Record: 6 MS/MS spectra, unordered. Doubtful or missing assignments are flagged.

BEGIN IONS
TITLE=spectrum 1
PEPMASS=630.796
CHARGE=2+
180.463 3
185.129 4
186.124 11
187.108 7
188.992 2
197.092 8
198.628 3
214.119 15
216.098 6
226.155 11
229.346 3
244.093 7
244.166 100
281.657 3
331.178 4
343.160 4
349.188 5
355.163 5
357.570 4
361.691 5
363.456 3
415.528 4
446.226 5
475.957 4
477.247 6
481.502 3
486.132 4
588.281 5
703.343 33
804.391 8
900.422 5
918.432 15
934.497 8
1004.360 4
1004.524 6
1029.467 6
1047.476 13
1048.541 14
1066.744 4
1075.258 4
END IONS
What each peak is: 349.188 y2, 477.247 y3, 703.343 y5, 804.391 y6, 918.432 y7, 1047.476 y8, 214.119 b2, 343.160 b3, 331.178 y2-H2O, 588.281 y4-H2O, 900.422 y7-H2O, 1029.467 y8-H2O, 197.092 b2-NH3, 186.124 a2, 355.163 int. PEQ
Best candidate: VNENTPEQW[Oxidation]K (prob. 75%)
Measured neutral mass: 1259.577 Da

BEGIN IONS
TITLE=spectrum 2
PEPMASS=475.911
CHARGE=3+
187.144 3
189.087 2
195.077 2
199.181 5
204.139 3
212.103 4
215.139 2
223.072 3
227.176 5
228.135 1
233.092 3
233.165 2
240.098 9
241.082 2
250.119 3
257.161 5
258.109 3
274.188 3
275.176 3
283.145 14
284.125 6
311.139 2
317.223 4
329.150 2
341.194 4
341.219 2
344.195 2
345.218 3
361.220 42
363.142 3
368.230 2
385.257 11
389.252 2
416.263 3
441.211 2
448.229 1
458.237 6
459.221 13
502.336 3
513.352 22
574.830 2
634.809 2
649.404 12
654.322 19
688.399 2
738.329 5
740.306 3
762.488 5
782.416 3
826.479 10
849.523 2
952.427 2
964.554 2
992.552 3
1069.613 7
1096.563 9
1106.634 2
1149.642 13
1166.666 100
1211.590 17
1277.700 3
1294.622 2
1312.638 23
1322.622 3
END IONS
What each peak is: 274.188 y2, 361.220 y3, 688.399 y6, 1096.563 y10, 1211.590 y11, 1312.638 y12, 215.139 b2, 738.329 b7, 257.161 y2-NH3, 344.195 y3-NH3, 458.237 y4-H2O, 459.221 y4-NH3, 1294.622 y12-H2O, 187.144 a2
Best candidate: LTDSAIDIVDSVR with a sodium ion in place of a proton (+21.982 Da) (unlocalised) (prob. 90%)
Taxon: Saccharomyces cerevisiae
Measured neutral mass: 1424.711 Da

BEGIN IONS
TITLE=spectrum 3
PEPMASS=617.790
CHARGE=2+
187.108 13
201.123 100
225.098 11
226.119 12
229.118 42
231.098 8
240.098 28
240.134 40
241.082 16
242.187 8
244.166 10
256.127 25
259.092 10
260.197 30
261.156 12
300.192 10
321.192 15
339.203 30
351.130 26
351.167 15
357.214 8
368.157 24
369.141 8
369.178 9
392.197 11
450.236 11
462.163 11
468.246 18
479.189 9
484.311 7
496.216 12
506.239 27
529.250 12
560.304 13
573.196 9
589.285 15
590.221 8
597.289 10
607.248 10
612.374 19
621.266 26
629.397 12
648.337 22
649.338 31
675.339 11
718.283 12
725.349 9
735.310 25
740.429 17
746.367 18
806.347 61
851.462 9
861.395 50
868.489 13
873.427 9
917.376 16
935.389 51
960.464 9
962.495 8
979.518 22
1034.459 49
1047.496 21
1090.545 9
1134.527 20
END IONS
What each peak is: 261.156 y2, 392.197 y3, 506.239 y4, 621.266 y5, 735.310 y6, 368.157 y6(2+), 806.347 y7, 935.389 y8, 1034.459 y9, 201.123 b2, 300.192 b3, 718.283 y6-NH3, 917.376 y8-H2O, 597.289 b6-NH3
Best candidate: SIVEANN[Deamidated]NMNK (prob. 90%) / SIVEANNN[Deamidated]MNK (prob. 5%)
Same sequence; the site is what is uncertain.
Taxon: Saccharomyces cerevisiae
Measured neutral mass: 1233.565 Da
Residues the ladder does not order: S1-I2, N10-K11

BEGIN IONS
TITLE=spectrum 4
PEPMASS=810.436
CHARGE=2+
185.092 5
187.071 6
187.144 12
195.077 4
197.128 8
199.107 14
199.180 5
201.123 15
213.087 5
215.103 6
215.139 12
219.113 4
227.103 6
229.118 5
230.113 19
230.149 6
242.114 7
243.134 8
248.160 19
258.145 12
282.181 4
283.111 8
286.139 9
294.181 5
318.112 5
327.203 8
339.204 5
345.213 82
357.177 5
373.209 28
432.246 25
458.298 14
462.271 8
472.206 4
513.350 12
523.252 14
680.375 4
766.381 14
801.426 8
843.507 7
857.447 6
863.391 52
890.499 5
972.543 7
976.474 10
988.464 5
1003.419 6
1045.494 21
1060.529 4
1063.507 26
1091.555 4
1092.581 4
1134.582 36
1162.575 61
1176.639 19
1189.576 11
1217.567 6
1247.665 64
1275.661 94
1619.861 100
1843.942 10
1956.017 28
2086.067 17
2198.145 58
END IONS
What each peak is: 248.160 y2, 345.213 y3, 458.298 y4, 863.391 b7, 976.474 b8, 1063.507 b9, 1162.575 b10, 1275.661 b11, 230.149 y2-H2O, 327.203 y3-H2O, 1045.494 b9-H2O, 523.252 b9-H2O(2+), 1134.582 a10, 1247.665 a11, 801.426 prec-H2O(2+), 1619.861 prec, 286.139 int. GDL
Best candidate: [Formyl]-IRETYGDLSVLPTK (prob. 70%) / IRET[Formyl]YGDLSVLPTK (prob. 15%)
Same sequence; the site is what is uncertain.
Taxon: Saccharomyces cerevisiae
Measured neutral mass: 1618.857 Da

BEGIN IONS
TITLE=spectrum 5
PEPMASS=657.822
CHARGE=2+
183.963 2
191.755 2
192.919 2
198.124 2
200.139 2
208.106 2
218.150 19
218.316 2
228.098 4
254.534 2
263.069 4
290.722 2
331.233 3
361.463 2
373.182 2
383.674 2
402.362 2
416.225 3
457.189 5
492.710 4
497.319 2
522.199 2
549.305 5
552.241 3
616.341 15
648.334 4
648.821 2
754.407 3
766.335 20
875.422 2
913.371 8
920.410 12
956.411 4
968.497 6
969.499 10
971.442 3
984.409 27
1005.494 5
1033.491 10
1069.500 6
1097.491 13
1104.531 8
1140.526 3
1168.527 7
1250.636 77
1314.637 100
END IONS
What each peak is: 218.150 y2, 331.233 y3, 373.182 b3, 913.371 b7, 457.189 b7(2+), 984.409 b8, 492.710 b8(2+), 1097.491 b9, 1168.527 b10, 200.139 y2-H2O, 1140.526 y10-H2O, 956.411 a8, 1069.500 a9, 648.821 prec-H2O(2+), 1314.637 prec
Best candidate: RSEYVDM[Dioxidation]AIAK (prob. 75%)
Measured neutral mass: 1313.629 Da

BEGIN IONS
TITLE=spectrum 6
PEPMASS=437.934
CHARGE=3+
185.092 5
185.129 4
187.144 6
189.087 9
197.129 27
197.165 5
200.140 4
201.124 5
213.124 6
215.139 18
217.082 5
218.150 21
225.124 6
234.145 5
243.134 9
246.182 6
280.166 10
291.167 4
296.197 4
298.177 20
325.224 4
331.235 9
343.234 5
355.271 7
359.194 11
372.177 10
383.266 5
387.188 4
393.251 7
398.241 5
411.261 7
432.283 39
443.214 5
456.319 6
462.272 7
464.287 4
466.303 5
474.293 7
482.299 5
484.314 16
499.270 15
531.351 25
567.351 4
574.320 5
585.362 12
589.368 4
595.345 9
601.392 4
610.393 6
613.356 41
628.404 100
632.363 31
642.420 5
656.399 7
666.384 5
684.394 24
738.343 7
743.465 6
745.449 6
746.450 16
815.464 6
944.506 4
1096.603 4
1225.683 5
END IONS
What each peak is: 218.150 y2, 331.235 y3, 432.283 y4, 531.351 y5, 628.404 y6, 355.271 b3, 484.314 b4, 613.356 b5, 684.394 b6, 200.140 y2-H2O, 201.124 y2-NH3, 610.393 y6-H2O, 466.303 b4-H2O, 234.145 b4-NH3(2+), 595.345 b5-H2O, 298.177 b5-H2O(2+), 666.384 b6-H2O, 456.319 a4, 585.362 a5, 656.399 prec(2+), 185.129 int. IA, 187.144 int. TI-CO, 197.129 int. PV, 215.139 int. TI, 225.124 int. IE-H2O, 243.134 int. IE, 372.177 int. IEE, 411.261 int. PVTI, 443.214 int. IEEA, 482.299 int. PVTIA
Best candidate: KIIEEAPVTIAK (prob. 99%)
Taxon: Saccharomyces cerevisiae
Measured neutral mass: 1310.780 Da
Residues the ladder does not order: K1-I3, A11-K12

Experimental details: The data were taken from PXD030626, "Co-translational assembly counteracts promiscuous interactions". Sample: Saccharomyces cerevisiae. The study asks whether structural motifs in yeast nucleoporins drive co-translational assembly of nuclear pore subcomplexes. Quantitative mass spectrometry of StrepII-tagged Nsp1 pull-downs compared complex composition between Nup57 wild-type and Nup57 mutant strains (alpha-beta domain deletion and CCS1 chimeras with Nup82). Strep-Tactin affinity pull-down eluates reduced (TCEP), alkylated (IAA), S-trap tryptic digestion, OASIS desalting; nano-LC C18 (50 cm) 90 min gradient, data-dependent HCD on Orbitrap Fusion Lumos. Digestion: trypsin. The data come from Orbitrap Fusion Lumos. Peaks come from MaxQuant's processed lists, in which most multiply charged fragments are given as 1+.